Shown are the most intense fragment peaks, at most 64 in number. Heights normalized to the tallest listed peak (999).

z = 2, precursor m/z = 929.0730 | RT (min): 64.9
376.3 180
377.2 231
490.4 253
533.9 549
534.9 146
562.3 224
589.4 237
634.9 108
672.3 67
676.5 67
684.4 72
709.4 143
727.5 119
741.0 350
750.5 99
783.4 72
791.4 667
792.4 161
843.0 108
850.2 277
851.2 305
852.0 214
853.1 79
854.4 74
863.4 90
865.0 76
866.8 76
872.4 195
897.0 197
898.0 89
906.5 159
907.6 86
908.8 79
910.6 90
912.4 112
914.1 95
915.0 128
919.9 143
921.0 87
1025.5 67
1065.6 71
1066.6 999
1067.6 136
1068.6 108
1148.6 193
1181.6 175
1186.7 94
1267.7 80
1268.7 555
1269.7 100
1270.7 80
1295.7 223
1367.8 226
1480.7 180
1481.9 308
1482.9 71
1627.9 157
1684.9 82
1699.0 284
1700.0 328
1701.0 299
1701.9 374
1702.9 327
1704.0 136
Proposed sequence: [+229.1629]-FLVSDK[+229.1629]FWK[+229.1629], confident, 99%
PTMs: a TMT 6/10/11-plex tag on the N-terminus, a TMT 6/10/11-plex tag on K6 and a TMT 6/10/11-plex tag on K9
Backbone bonds with an ion: 8 of 8
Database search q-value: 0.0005
Organism: Mus musculus
Precursor neutral mass: 1856.131 Da
Order not shown by the fragments: none
Peak annotations: 1066.6 y4+, 791.4 b5+, 1268.7 y6+, 533.9 y4++, 741.0 y8++, 1481.9 b8+, 490.4 b2+, 589.4 b3+, 377.2 b1+, 1367.8 y7+, 562.3 y2+, 1295.7 b7+, 1148.6 b6+, 1480.7 y8+, 376.3 y1+, 1181.6 y5+, 792.4 b5+ 13C, 709.4 y3+, 919.9 prec-H2O++, 1067.6 y4+ 13C, 634.9 y6++, 1269.7 y6+ 13C, 1267.7 a7+, 684.4 y7++, 1482.9 b8+ 13C, 676.5 b4+

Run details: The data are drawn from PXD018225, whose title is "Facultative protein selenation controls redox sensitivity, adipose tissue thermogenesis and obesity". The origin of the sample is Mus musculus. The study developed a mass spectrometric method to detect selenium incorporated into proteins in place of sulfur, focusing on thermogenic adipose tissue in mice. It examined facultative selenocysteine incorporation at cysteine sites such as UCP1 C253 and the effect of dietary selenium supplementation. Digestion: trypsin. The spectra come from LTQ Orbitrap Velos, and fragmentation was by CID. Expect fragment mass errors of up to 0.5 m/z.